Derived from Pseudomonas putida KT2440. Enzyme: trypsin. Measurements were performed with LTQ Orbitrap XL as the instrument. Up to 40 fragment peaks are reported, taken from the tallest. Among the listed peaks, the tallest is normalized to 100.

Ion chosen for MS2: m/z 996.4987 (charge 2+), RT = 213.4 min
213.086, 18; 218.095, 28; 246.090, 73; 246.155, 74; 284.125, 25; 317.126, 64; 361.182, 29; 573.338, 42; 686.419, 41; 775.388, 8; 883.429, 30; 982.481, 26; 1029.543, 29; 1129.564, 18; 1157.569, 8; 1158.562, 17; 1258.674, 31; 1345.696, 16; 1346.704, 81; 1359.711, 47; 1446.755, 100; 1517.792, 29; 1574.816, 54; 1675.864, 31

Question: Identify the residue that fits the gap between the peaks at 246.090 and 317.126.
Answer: Here the gap is 71.036, a match for alanine (A) with its residue mass of 71.037.

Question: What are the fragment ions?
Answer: y2 +AR 246.155 | y3 +D 361.182 | y5 +LV 573.338 | y6 +I 686.419 | y11 1258.674 | y12 +T 1359.711 | y13 +S 1446.755 | y14 +A 1517.792 | y15 +G 1574.816 | y16 +T 1675.864 | b2 +NM 246.090 | b3 +A 317.126 | a2 218.095

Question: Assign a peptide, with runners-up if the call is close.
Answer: NMATGASTC[Carbamidomethyl]DLAIILVDAR (high)